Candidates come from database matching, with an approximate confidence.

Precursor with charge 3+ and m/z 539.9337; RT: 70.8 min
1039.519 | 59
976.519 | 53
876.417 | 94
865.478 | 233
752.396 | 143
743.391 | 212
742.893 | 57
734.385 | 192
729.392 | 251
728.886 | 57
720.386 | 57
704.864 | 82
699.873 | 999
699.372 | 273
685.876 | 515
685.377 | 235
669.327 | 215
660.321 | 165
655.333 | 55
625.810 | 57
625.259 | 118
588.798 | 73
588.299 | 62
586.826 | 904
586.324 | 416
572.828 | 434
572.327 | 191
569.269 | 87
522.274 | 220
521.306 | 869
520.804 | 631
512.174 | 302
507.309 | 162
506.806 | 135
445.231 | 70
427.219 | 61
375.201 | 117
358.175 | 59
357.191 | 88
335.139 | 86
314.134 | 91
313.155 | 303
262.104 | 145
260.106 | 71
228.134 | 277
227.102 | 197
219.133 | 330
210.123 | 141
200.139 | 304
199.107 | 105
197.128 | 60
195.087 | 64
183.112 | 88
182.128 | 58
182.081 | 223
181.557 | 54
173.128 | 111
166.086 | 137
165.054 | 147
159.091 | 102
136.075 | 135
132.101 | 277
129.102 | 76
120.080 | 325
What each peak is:
182.081 y1
752.396 y6
865.478 y7
195.087 b2
512.174 b5
625.259 b6
569.269 b10^2+
625.810 b11^2+
669.327 b12^2+
734.385 y6-H2O
976.519 y8-NH3
660.321 b12-H2O^2+
136.075 Imm-Y
First choice: HGDSDLQLDRISVY
Match probability: 0.99
Modifications: none; Formula: C69H108N20O25; Intensity explained: 15%; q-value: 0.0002; Protein match: Tubulin beta chain (TUBB, P07437); Protein positions: 37-50; Organism: Homo sapiens; Order not fixed by the main ion series: H1-G2, D3-D5, D9-R10

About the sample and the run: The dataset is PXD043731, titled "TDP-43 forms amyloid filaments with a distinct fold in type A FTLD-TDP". This one is from Homo sapiens. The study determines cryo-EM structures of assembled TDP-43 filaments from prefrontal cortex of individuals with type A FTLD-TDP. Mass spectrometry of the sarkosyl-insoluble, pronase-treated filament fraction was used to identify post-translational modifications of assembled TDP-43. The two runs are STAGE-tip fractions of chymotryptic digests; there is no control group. The peptides come from proteins digested with chymotrypsin. The fragmentation method was HCD, and the measurements were made on Orbitrap Eclipse.